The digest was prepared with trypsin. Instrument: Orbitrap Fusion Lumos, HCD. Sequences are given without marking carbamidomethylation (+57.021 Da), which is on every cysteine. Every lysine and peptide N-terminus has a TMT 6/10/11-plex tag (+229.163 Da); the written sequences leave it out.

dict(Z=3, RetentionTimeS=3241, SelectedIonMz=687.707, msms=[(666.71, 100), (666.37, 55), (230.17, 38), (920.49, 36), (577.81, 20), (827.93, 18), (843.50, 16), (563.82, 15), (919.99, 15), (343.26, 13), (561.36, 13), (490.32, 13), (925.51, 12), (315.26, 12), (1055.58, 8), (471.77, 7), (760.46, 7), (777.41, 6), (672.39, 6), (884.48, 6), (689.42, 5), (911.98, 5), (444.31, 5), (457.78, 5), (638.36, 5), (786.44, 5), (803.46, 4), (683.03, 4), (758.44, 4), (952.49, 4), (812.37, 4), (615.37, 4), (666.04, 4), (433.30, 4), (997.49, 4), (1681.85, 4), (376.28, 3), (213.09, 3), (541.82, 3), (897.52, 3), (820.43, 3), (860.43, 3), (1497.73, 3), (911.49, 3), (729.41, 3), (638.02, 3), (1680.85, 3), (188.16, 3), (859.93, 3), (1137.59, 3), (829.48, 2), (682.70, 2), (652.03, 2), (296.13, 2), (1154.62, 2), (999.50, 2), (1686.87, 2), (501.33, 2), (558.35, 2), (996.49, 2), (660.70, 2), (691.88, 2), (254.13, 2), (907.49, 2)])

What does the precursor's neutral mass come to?
2060.099 Da, calculated as (m/z − 1.00728) × 3.

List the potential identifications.
* ITGGGGGGRPDM(ox)AQAGGK, firm, 99%

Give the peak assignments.
intact tag 230.17
a1 315.26
b1 343.26
y1 376.28
y2 433.30
b2 444.31
b9(2+) 471.77
y3 490.32
b3 501.33
b4 558.35
y4 561.36
b11(2+) 577.81
b5 615.37
precursor-CH4SO(3+) 666.37
precursor-CH4SO(3+)+i 666.71
b6 672.39
y5 689.42
b7 729.41
a8 758.44
y6 760.46
b8 786.44
y17-CH4SO(2+) 827.93
y7-CH4SO 843.50
y17(2+) 859.93
y17(2+)+i 860.43
y7 907.49
b9-NH3 925.51
y9-CH4SO 1055.58
b11-NH3 1137.59
b11 1154.62

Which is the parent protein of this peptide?
Alanine--tRNA ligase (alaS, Q24UT2), residues 837 to 854.

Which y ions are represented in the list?
y1, y2, y3, y4, y5, y6, y7 and y17.

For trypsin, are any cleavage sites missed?
There are none.

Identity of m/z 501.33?
m/z 501.33 = b3; the first 3 residues (ITG), charge 1+.